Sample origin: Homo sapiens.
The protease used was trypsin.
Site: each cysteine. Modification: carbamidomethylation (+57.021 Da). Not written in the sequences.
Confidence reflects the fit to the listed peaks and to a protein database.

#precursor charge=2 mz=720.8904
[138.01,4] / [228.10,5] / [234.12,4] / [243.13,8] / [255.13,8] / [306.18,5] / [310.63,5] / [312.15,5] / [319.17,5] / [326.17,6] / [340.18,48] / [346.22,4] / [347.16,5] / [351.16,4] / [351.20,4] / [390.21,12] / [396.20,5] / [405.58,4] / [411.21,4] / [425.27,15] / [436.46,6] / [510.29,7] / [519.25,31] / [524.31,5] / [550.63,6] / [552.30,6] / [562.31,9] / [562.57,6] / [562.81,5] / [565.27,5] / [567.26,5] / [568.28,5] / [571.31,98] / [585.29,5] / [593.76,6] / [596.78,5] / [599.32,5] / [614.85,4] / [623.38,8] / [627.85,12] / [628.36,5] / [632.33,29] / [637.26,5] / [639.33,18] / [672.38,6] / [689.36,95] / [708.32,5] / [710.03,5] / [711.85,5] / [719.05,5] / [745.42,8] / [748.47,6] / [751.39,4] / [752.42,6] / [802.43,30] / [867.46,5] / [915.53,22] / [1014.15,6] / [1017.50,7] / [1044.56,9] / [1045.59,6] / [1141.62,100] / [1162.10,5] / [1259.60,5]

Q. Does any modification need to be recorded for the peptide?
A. No, none to report.

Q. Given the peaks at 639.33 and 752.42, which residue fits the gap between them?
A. The match is leucine or isoleucine (L/I): gap 113.09, residue mass 113.08.

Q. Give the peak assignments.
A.
- 319.17: y3
- 340.18: int(LPE)
- 390.21: y4
- 510.29: int(PELLG)
- 519.25: y5
- 562.31: y11-H2O++
- 562.81: y11-NH3++
- 571.31: y11++
- 623.38: int(PELLGL)
- 627.85: y12++
- 632.33: y6
- 639.33: b6
- 689.36: y7
- 752.42: b7
- 802.43: y8
- 915.53: y9
- 1044.56: y10
- 1141.62: y11

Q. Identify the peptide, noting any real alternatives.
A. DALPELLGLEAGSR, secure, 99%

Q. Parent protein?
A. Ribosome biogenesis protein SLX9 homolog (SLX9, Q9NSI2), residues 149 to 162.

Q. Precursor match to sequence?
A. The m/z should be 720.8883 in theory, so the error is +2.9 ppm.